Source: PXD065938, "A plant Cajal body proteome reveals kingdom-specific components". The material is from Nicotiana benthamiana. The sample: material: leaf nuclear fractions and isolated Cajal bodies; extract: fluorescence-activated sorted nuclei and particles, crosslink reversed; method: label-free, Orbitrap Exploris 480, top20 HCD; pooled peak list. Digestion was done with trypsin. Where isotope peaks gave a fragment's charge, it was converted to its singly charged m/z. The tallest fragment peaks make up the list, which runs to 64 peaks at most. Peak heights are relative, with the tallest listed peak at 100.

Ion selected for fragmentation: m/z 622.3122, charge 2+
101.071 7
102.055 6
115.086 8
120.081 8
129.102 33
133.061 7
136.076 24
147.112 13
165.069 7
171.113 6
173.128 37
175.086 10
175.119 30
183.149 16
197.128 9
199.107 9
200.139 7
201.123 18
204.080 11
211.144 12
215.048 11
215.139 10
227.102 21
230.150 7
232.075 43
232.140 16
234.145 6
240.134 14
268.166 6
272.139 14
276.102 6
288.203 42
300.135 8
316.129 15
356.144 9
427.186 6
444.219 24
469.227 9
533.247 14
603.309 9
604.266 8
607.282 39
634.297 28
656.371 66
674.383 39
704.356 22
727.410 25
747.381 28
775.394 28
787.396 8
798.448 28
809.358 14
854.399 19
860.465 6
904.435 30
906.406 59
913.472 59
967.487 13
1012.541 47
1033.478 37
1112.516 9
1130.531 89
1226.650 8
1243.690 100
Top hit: AC(+57.02)VDAAPVIDGR
Chance of being right: 0.90
Could also be: none
Modifications: carbamidomethylation on C2
Formula: C51H86N16O18S
Explained intensity: 25%
Assignments:
* 175.119 = y1
* 204.080 = a2
* 232.075 = b2
* 232.140 = y2
* 240.134 = internal AAP
* 268.166 = internal APV
* 656.371 = y6
* 727.410 = y7
* 798.448 = y8
* 913.472 = y9
* 1012.541 = y10